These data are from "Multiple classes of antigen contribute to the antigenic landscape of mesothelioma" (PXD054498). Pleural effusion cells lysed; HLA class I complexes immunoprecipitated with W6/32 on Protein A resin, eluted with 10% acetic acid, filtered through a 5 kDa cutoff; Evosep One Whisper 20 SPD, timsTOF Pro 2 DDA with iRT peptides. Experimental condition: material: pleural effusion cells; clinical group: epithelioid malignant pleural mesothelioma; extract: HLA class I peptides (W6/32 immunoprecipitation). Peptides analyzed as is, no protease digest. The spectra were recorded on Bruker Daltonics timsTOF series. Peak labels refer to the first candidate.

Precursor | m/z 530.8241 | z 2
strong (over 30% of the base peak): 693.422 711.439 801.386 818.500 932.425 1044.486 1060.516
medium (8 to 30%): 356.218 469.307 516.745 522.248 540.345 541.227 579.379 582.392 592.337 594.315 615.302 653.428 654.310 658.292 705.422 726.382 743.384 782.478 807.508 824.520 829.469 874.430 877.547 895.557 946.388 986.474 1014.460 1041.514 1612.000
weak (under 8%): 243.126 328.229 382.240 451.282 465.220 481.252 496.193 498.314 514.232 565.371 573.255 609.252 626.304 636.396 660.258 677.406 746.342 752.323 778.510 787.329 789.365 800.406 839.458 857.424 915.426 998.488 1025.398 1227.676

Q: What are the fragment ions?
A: y5 at 592.337, y6 at 705.422, y7 at 818.500, b2 at 243.126, b3 at 356.218, b4 at 469.307, b6 at 711.439, b7 at 824.520, b8 at 895.557, b4-H2O at 451.282, b5-H2O at 579.379, b6-H2O at 693.422, b7-NH3 at 807.508, b8-H2O at 877.547, a3 at 328.229

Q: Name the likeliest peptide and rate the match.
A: ELLLKNIAF (prob. 99%)

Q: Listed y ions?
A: y5, y6 and y7.

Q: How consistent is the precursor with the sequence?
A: Taking 530.8237 as the calculated m/z, the error equals +0.8 ppm.

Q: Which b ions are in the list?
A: b2, b3, b4, b6, b7 and b8.